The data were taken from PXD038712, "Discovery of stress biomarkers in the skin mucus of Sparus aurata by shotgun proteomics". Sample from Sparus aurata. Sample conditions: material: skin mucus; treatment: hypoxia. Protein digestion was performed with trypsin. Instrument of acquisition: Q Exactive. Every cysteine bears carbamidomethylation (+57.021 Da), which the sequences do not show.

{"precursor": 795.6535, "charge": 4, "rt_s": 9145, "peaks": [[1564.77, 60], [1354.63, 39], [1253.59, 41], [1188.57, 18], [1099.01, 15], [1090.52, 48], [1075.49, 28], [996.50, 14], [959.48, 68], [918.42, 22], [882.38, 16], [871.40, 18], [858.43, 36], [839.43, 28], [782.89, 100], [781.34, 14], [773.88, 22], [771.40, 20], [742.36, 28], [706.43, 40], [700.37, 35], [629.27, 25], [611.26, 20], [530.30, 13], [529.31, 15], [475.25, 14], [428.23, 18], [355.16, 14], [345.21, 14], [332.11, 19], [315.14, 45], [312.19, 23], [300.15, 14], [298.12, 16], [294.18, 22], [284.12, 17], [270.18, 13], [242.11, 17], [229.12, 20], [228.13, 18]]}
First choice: TDDPSLIEGFLWQIPLTYMTSASSTIHR
Estimated probability: 0.90
Modified residues: none; Calculated mass: 3178.5645 Da; Explained intensity: 75%; Bonds covered: 15 of 27; Protein's organism: Sparus aurata; Precursor neutral mass: 3178.585 Da
Marked peaks:
ion	m/z
internal PLT-H2O	294.18
internal IEG	300.15
internal PLT	312.19
internal WQ	315.14
b3	332.11
internal LWQ	428.23
internal PLTY	475.25
b6-H2O	611.26
b6	629.27
y6	700.37
b7	742.36
y7	771.40
y14-H2O 2+	773.88
y14 2+	782.89
y15 2+	839.43
y8	858.43
b8	871.40
y9	959.48
y17 2+	996.50
b10	1075.49
y10	1090.52
b11	1188.57
y11	1253.59
y12	1354.63
y14	1564.77